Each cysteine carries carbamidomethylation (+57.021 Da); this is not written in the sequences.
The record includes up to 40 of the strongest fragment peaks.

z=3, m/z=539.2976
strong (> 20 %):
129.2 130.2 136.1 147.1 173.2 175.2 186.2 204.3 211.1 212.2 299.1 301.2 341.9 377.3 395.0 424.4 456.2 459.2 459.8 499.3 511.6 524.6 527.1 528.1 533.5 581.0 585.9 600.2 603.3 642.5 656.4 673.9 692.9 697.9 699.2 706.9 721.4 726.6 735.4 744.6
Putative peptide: IRADQDTIRELTGK
Probability correct: 99%
Intensity explained: 45%; Backbone bonds with an ion: 7 of 13; Source protein: Neuronal pentraxin receptor (NPTXR, O95502); Protein positions: 144-157; Order taken from the database: I1-R2, A3-D4, Q5-D6, T7-E10
Annotation: 129.2 is y1-H2O | 147.1 is y1 | 186.2 is y2-H2O | 204.3 is y2 | 456.2 is b4 | 459.2 is y8^2 | 533.5 is precursor-H2O^3 | 581.0 is y10^2 | 600.2 is b10^2 | 656.4 is b11^2 | 673.9 is y12^2 | 697.9 is b12-H2O^2 | 699.2 is b6 | 706.9 is b12^2 | 735.4 is b13^2

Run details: Origin (species): Homo sapiens. Sample conditions: material: cerebrospinal fluid; time: first demyelinating attack. Proteins were cut into peptides with trypsin. What were the spectra measured on? Orbitrap Fusion. Fragments were measured at unit resolution, so match them within 0.5 m/z.